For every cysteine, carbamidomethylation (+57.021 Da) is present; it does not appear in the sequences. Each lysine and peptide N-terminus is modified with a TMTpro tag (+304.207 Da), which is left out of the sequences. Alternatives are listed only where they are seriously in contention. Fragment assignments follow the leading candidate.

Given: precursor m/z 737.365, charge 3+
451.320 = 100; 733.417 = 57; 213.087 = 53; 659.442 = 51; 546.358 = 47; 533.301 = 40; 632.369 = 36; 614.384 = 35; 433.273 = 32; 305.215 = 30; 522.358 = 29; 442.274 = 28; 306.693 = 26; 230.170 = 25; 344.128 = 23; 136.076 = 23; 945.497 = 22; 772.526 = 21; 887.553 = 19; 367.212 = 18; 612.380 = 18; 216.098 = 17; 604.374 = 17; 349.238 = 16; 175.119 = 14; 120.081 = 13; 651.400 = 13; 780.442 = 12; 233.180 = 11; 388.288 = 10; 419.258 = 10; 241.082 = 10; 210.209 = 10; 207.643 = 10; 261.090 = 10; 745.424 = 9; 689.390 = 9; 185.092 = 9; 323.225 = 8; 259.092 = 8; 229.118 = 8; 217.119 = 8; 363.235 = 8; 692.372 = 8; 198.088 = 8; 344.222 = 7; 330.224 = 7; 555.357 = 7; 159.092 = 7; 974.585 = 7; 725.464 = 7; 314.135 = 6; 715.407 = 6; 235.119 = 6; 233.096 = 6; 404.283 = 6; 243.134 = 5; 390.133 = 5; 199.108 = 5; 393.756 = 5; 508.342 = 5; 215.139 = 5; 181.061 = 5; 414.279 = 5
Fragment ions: y1+ (451.320), y2+ (614.384), y3+ (745.424), b1+ (419.258), b2+ (533.301), b3+ (632.369), b4+ (733.417), b6+ (945.497), b4-H2O+ (715.407), a3+ (604.374), int. TPD (314.135), int. PDM (344.128), int. MEE (390.133), imm Y (136.076), whole tag (305.215)
Matches:
1) NNVTPDMMEEMYK (99%)
Mods: only the fixed ones
Chemical formula: C82[13C]14H154N18[15N]4O30S3
Explained intensity: 38%
Bonds covered: 8 of 12
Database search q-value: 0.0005
Order not fixed by the main ion series: P5-D6, M7-E10
Probable second peptide in the scan: QLLLDSQSQLEEAK, 3+, precursor 737.42. Ions: y2+ (522.358), b2+ (546.358), y3+ (651.400), b3+ (659.442), b4+ (772.526), y4+ (780.442), b5+ (887.553), b6+ (974.585)

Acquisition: Origin (species): Rattus norvegicus. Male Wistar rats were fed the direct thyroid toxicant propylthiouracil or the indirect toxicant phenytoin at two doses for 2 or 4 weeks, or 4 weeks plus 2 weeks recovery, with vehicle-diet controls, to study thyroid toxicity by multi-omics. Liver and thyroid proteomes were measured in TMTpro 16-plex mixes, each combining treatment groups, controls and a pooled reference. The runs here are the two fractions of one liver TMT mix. Sample details: strain: Wistar (RjHan:WI), male; material: liver; fraction: 2. The digesting enzyme was trypsin. Instrument and fragmentation method: Q Exactive HF, HCD.